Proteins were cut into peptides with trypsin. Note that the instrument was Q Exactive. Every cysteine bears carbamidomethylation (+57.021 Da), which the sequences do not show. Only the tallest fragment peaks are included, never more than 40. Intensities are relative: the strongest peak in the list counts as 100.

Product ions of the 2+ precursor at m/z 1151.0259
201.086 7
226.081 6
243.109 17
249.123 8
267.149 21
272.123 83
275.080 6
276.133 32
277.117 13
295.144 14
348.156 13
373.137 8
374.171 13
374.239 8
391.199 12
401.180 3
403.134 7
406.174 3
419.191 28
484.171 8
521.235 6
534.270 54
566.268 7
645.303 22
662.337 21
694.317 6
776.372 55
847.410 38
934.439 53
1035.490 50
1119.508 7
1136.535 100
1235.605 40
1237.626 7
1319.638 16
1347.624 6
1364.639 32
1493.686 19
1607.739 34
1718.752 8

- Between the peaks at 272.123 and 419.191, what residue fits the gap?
  gap=147.068; residue=phenylalanine (F); residue mass=147.068

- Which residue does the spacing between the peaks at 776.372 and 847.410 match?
  The distance between the peaks is 71.038, which fits the residue mass of alanine (A), 71.037.

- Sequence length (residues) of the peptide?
  Residue count: 20.

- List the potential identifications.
  AAEFFQNEEVTTSANQCNLK
Match confidence: high, 99%

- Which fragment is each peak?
  * 201.086 = int(AE)
* 243.109 = int(QN)
* 249.123 = int(EF-CO)
* 267.149 = int(FF-CO)
* 272.123 = b3
* 275.080 = int(CN)
* 276.133 = int(FQ)
* 277.117 = int(EF)
* 295.144 = int(FF)
* 348.156 = int(AEF)
* 373.137 = int(NEE)
* 374.239 = y3
* 391.199 = a4
* 401.180 = b4-H2O
* 419.191 = b4
* 534.270 = y4
* 566.268 = b5
* 645.303 = y5-NH3
* 662.337 = y5
* 694.317 = b6
* 776.372 = y6
* 847.410 = y7
* 934.439 = y8
* 1035.490 = y9
* 1119.508 = y10-NH3
* 1136.535 = y10
* 1235.605 = y11
* 1347.624 = y12-NH3
* 1364.639 = y12
* 1493.686 = y13
* 1607.739 = y14
* 1718.752 = y15-NH3

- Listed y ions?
  y3, y4, y5, y6, y7, y8, y9, y10, y11, y12, y13 and y14.

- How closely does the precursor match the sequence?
  Against the calculated m/z of 1151.0262, the error is -0.3 ppm.